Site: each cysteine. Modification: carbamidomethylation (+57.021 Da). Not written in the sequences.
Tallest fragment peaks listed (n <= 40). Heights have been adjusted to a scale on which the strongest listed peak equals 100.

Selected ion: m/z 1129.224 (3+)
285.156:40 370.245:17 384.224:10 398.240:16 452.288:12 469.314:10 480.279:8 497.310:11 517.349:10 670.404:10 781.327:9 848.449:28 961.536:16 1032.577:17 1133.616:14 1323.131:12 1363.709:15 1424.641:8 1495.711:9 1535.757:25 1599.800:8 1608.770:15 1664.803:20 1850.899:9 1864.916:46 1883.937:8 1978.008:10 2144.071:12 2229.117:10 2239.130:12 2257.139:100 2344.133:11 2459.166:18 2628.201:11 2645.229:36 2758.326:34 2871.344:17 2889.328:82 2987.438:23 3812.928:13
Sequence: LGNLVMLWDDNHISIEGDTETAISEDTIKR [almost certain, 99%]
Theoretical neutral mass: 3384.6507 Da
Intensity explained: 72%
Bonds covered: 19 of 29
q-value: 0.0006
From protein: Transketolase (tkt, A0ABY3Z9W4)
Location: 190-219
Taxon: Streptomyces rimosus
Precursor neutral mass: 3384.650 Da
Peak identities:
- 517.35: y4
- 848.45: y7
- 961.54: y8
- 1032.58: y9
- 1133.62: y10
- 1363.71: y12
- 1535.76: y14
- 1664.80: y15
- 1864.92: y17
- 1978.01: y18
- 2229.12: y20
- 2344.13: y21
- 2459.17: y22
- 2645.23: y23
- 1323.13: y23(2+)
- 2758.33: y24
- 2889.33: y25
- 285.16: b3
- 398.24: b4
- 497.31: b5
- 1608.77: b14
- 1850.90: b16
- 2628.20: y23-NH3
- 2871.34: y25-H2O
- 480.28: b5-NH3
- 370.25: a4
- 469.31: a5
- 384.22: int(GNLV)

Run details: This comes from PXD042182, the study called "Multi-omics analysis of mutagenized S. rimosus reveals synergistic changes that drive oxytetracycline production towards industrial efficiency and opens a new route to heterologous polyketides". Sampled organism(s): Streptomyces rimosus subsp. rimosus. Recorded for this sample: material: cells. The sample was digested using trypsin. Run on Q Exactive HF. Fragments with a clear isotope pattern were recalculated as singly charged ions.